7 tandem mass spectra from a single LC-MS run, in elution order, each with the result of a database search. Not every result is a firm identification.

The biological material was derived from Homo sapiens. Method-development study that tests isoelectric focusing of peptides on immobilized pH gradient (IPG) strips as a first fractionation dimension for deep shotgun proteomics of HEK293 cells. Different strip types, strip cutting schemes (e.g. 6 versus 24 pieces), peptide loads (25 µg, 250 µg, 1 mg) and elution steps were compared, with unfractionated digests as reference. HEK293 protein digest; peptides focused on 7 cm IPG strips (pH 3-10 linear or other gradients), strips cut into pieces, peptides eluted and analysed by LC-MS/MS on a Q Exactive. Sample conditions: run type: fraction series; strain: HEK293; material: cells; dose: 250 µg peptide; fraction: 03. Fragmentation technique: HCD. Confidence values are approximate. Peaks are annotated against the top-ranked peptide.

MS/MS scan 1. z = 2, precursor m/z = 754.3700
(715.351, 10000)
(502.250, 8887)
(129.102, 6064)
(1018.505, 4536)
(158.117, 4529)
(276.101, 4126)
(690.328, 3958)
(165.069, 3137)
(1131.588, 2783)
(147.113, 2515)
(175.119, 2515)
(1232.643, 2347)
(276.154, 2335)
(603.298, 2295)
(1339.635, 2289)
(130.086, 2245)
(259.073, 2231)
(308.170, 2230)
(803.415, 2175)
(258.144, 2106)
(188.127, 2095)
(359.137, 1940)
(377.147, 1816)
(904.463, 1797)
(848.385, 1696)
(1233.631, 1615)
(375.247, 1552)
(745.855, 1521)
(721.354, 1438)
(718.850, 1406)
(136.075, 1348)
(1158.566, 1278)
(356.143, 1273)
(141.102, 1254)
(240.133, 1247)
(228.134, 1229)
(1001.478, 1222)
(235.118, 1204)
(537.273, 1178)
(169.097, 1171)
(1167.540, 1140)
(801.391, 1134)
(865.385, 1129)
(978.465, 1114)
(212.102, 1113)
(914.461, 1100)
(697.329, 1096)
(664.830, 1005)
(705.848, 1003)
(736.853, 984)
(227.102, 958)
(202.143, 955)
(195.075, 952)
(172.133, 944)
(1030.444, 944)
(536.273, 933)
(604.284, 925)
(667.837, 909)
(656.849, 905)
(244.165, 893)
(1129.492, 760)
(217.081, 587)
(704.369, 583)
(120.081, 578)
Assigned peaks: 147.11 (y1), 276.15 (y2), 502.25 (y4), 603.30 (y5), 690.33 (y6), 803.42 (y7), 904.46 (y8), 1018.51 (y9), 1131.59 (y10), 1232.64 (y11), 276.10 (b2), 377.15 (b3), 129.10 (y1-18), 130.09 (y1-17), 258.14 (y2-18), 1001.48 (y9-17), 212.10 (b2-64), 259.07 (b2-17), 359.14 (b3-18), 745.86 (parent-17^2), 227.10 (int(PE)), 228.13 (int(LN)), 356.14 (int(PEE))
Best candidate: M[Oxidation]QTLNTLSTPEEK
Match confidence: highly likely, 90%
Modified residues: oxidation on M1
Precursor mass error: +1.2 ppm
Organism: Homo sapiens
Observed mass: 1506.725 Da

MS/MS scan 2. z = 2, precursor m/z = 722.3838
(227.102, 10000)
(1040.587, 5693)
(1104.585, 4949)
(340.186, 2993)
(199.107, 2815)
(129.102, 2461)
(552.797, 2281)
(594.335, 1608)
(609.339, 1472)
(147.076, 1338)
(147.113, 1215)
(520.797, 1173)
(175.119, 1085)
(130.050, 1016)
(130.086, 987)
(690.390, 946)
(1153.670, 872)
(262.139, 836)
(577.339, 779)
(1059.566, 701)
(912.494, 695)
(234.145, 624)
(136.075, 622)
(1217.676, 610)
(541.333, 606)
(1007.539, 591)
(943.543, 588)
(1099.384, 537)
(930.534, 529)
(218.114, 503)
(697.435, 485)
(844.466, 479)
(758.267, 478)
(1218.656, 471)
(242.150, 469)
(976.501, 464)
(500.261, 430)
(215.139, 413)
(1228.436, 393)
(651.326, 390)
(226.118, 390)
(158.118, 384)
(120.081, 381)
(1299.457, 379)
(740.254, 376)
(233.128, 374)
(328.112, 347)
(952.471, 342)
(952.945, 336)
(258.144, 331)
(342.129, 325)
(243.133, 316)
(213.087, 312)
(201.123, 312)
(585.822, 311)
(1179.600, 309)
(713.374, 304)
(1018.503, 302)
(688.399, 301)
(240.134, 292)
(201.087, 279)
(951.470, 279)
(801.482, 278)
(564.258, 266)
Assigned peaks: 147.11 (y1), 234.15 (y2), 541.33 (y5), 697.44 (y6), 844.47 (y7), 1007.54 (y8), 1104.59 (y9), 552.80 (y9^2), 1217.68 (y10), 609.34 (y10^2), 227.10 (b2), 340.19 (b3), 129.10 (y1-18), 130.09 (y1-17), 1040.59 (y9-64), 520.80 (y9-64^2), 1153.67 (y10-64), 577.34 (y10-64^2), 199.11 (a2), 690.39 (parent-64^2), 713.37 (parent-18^2), 201.12 (int(LS)), 215.14 (int(EL-28)), 243.13 (int(EL)), 564.26 (int(PYM[Oxidation]R)), 136.08 (immonium Y)
Best candidate: PELPYM[Oxidation]RPPLSK
Match confidence: almost certain, 99%
Modified residues: oxidation on M6
Precursor mass error: -4.2 ppm
Organism: Homo sapiens
Observed mass: 1442.753 Da

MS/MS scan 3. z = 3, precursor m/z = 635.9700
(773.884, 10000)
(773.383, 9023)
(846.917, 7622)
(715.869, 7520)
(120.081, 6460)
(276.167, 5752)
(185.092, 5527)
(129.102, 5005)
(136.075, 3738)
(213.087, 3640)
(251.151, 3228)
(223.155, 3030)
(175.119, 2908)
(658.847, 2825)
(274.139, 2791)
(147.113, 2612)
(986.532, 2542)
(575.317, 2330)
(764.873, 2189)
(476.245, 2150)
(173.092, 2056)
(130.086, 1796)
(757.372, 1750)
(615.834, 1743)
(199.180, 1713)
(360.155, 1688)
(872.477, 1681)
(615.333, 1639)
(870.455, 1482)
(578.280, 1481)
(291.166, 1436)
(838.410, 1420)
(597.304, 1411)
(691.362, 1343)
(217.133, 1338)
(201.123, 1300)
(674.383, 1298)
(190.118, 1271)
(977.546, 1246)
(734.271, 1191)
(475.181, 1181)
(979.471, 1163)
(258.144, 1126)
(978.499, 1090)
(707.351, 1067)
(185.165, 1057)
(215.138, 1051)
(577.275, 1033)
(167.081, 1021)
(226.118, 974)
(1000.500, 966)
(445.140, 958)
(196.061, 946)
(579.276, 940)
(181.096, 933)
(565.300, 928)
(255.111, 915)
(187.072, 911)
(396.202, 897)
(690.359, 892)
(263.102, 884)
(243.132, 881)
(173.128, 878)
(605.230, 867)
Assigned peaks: 175.12 (y1), 276.17 (y2), 476.25 (y4), 575.32 (y5), 674.38 (y6), 986.53 (y9), 615.33 (y11^2), 658.85 (y12^2), 715.87 (y13^2), 773.38 (y14^2), 846.92 (y15^2), 213.09 (b2), 360.16 (b3), 475.18 (b4), 707.35 (y13-17^2), 764.87 (y14-17^2), 838.41 (y15-17^2), 185.09 (a2), 263.10 (int(FD)), 120.08 (immonium F), 615.83 (y11^2+i), 773.88 (y14^2+i)
Best candidate: DPFDNSSRPSQVVAETR via the M+1 peak
Match confidence: highly likely, 90%
Modified residues: none
Organism: Homo sapiens
Observed mass: 1904.888 Da (M+1 peak)

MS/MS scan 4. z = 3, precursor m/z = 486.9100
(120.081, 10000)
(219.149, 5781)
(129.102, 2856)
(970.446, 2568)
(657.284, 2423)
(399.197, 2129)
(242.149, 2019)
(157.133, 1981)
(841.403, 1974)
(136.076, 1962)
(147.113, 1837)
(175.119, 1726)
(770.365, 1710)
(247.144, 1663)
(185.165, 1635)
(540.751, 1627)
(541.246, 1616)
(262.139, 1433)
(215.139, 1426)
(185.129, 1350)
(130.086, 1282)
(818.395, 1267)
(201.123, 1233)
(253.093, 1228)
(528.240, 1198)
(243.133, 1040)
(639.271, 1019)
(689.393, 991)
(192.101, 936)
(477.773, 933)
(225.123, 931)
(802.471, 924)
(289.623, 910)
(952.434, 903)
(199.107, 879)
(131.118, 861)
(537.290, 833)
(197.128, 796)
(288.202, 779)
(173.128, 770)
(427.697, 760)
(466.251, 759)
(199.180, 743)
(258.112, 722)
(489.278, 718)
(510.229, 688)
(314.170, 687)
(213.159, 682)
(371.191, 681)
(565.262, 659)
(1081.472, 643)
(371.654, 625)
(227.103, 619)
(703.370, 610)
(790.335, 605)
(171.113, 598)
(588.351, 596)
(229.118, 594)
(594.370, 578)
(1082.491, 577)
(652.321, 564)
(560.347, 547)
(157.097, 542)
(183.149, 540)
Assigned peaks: 147.11 (y1), 262.14 (y2), 399.20 (y3), 528.24 (y4), 657.28 (y5), 770.37 (y6), 841.40 (y7), 970.45 (y8), 247.14 (b2), 129.10 (y1-18), 130.09 (y1-17), 510.23 (y4-18), 639.27 (y5-18), 952.43 (y8-18), 1081.47 (y9-17), 540.75 (y9-18^2), 541.25 (y9-17^2), 219.15 (a2), 157.13 (int(AL-28)), 185.13 (int(AL)), 185.17 (int(VI-28)), 213.16 (int(VI)), 215.14 (int(LE-28)), 225.12 (int(LE-18)), 242.15 (int(IQ)), 243.13 (int(LE)), 253.09 (int(HD)), 314.17 (int(EAL)), 371.19 (int(IQE)), 120.08 (immonium F)
Best candidate: FVIQEALEEHDK via the M+1 peak
Match confidence: highly likely, 85%
Modified residues: none
Organism: Homo sapiens
Observed mass: 1457.708 Da (M+1 peak)

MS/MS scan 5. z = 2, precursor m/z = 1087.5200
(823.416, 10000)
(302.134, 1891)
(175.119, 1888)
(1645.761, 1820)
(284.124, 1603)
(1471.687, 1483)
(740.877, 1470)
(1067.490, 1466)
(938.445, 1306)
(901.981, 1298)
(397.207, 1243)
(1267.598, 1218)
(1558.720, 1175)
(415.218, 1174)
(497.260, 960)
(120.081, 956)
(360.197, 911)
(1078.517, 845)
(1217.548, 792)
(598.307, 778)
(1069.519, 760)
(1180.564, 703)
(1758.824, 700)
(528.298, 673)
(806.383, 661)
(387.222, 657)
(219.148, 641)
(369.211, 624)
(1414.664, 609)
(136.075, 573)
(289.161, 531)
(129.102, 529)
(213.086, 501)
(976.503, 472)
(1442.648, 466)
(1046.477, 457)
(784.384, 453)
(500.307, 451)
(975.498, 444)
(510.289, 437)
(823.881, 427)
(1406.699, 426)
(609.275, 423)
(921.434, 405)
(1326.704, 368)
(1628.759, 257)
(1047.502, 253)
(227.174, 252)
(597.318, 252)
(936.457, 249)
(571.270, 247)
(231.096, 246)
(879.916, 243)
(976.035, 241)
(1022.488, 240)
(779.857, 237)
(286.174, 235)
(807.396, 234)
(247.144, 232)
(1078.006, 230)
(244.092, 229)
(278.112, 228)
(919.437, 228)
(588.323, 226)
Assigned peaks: 175.12 (y1), 289.16 (y2), 360.20 (y3), 497.26 (y4), 598.31 (y5), 823.42 (y7), 938.45 (y8), 1067.49 (y9), 1180.56 (y10), 1267.60 (y11), 1414.66 (y12), 1471.69 (y13), 1558.72 (y14), 779.86 (y14^2), 1645.76 (y15), 1758.82 (y16), 879.92 (y16^2), 936.46 (y17^2), 1022.49 (y19^2), 231.10 (b2), 302.13 (b3), 415.22 (b4), 528.30 (b5), 806.38 (y7-17), 921.43 (y8-17), 1628.76 (y15-17), 213.09 (b2-18), 284.12 (b3-18), 397.21 (b4-18), 510.29 (b5-18), 597.32 (b6-18), 387.22 (a4), 500.31 (a5), 1078.01 (parent-18^2), 1078.52 (parent-17^2), 227.17 (int(LL)), 286.17 (int(TAL)), 120.08 (immonium F)
Best candidate: ETALLSSGFSLEDPQTHANR via the M+1 peak
Match confidence: highly likely, 90%
Modified residues: none
Organism: Homo sapiens
Observed mass: 2173.025 Da (M+1 peak)

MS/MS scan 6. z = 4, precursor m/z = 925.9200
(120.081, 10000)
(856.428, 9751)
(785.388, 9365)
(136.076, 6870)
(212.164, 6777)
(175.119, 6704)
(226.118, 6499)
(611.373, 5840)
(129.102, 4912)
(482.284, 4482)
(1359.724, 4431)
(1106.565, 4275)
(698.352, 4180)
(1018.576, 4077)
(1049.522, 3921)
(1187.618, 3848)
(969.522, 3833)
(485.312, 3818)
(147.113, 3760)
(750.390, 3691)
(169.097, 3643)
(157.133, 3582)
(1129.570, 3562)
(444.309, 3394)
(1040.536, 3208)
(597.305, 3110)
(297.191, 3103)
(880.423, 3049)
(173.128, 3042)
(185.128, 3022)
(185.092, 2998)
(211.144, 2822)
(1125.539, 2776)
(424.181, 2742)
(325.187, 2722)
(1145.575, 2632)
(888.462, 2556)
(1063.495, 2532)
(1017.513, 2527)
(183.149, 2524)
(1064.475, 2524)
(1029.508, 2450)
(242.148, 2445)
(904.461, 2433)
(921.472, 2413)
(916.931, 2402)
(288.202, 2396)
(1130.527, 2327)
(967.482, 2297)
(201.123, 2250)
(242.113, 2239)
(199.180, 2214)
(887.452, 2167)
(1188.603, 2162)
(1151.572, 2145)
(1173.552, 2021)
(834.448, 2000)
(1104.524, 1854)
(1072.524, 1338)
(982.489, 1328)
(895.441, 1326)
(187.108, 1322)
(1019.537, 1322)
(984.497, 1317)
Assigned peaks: 175.12 (y1), 288.20 (y2), 482.28 (y4), 597.31 (y5), 698.35 (y6), 785.39 (y7), 856.43 (y8), 969.52 (y9), 1040.54 (y10), 1187.62 (y11), 226.12 (int(PAG)), 325.19 (int(PAGV)), 120.08 (immonium F), 136.08 (immonium Y)
Best candidate: AGGGGSC[Carbamidomethyl]DPLAPAGVPC[Carbamidomethyl]AFSPHSQ[Deamidated]AYFALASTDGHLR
Match confidence: about even, 55%
Not ruled out: AGGGGSC[Carbamidomethyl]DPLAPAGVPC[Carbamidomethyl]AFSPHSQAYFALASTDGHLR via the M+1 peak, less likely, 35%
The 1 Da shift has two readings: isotope or deamidation.
Organism: Homo sapiens
Observed mass: 3699.651 Da

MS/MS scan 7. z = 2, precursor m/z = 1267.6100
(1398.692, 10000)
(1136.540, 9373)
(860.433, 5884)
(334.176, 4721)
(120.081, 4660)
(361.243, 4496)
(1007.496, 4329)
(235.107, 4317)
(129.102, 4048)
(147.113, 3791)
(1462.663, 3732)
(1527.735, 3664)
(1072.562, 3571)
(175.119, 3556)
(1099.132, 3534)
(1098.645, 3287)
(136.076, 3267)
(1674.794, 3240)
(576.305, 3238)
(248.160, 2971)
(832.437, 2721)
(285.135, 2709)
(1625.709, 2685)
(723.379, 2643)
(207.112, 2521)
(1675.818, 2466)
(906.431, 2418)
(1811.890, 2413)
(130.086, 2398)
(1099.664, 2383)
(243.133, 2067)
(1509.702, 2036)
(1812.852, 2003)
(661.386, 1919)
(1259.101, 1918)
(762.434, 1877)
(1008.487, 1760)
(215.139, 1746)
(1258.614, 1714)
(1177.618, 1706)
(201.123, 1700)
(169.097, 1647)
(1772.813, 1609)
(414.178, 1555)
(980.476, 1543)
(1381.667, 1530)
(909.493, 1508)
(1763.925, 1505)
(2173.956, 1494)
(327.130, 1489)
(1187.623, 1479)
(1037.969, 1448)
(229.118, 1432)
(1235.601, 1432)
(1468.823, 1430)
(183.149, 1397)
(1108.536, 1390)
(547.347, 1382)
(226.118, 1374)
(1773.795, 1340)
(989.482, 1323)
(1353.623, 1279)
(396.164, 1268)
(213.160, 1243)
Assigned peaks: 147.11 (y1), 248.16 (y2), 361.24 (y3), 547.35 (y5), 661.39 (y6), 762.43 (y7), 909.49 (y8), 1072.56 (y9), 1398.69 (y12), 1527.74 (y13), 1674.79 (y14), 1811.89 (y15), 906.43 (y15^2), 235.11 (b2), 334.18 (b3), 576.31 (b5), 723.38 (b6), 860.43 (b7), 1007.50 (b8), 1136.54 (b9), 1462.66 (b12), 1625.71 (b13), 1772.81 (b14), 1037.97 (b17^2), 2173.96 (b18), 129.10 (y1-18), 130.09 (y1-17), 1381.67 (y12-17), 1509.70 (y13-18), 989.48 (b8-18), 207.11 (a2), 832.44 (a7), 1258.61 (parent-18^2), 1259.10 (parent-17^2), 213.16 (int(VL)), 215.14 (int(LT)), 243.13 (int(LE)), 285.14 (int(FH)), 327.13 (int(PND)), 396.16 (int(EFH-18)), 414.18 (int(EFH)), 120.08 (immonium F), 136.08 (immonium Y)
Best candidate: SFVLEFHFEPNDYFTNSVLTK
Match confidence: almost certain, 99%
Modified residues: none
Precursor mass error: -4.4 ppm
Organism: Homo sapiens
Observed mass: 2533.205 Da